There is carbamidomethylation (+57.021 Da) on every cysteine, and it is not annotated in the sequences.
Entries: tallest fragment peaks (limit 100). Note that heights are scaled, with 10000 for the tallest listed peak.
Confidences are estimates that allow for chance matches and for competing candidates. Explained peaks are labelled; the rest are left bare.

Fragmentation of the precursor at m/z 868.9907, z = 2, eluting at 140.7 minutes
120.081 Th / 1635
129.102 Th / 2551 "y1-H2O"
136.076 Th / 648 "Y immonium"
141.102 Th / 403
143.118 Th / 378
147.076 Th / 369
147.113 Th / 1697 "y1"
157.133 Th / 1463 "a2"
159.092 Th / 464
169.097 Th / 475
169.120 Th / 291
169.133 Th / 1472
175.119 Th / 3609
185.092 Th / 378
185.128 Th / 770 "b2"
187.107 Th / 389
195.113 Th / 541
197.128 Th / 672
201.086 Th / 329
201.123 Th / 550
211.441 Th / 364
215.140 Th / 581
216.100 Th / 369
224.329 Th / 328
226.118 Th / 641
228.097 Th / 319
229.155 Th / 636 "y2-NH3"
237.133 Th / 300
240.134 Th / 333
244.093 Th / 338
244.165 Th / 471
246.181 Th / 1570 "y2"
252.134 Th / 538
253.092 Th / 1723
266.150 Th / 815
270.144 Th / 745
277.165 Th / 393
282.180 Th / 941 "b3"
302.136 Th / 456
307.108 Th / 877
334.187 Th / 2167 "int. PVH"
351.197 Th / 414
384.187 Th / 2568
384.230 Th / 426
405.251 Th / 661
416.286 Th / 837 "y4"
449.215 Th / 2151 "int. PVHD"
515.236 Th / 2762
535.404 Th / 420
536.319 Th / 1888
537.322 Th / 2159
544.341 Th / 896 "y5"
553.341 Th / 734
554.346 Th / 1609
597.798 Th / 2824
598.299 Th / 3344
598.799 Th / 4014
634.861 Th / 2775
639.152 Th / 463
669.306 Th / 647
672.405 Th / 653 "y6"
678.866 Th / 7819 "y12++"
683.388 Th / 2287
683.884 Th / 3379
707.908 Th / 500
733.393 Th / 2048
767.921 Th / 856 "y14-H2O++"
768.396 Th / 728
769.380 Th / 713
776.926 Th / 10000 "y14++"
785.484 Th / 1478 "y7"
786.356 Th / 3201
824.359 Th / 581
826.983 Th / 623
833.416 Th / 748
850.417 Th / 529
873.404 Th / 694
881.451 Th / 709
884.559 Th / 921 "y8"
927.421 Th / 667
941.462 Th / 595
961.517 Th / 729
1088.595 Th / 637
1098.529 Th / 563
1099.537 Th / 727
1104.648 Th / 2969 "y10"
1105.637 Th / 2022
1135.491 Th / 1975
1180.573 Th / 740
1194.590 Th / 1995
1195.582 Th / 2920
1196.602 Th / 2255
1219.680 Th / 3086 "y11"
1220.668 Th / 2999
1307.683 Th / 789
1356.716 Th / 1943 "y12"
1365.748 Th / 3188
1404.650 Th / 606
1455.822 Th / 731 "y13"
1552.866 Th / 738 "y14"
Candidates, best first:
1) AIPVHDGYVLQQGIVK (confidence 99%)
Modifications: none
Elemental formula: C80H129N21O22
Monoisotopic mass: 1735.9621 Da
Bond coverage: 12 of 15
Measured neutral mass: 1735.967 Da

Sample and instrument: Sampled organism(s): Homo sapiens. The sample: material: peripheral blood mononuclear cell nuclear extract; treatment: none (nuclear proteome); extract: nuclear extract, FASP digest; method: label-free, UPS2 spike-in. The fragmentation method was HCD.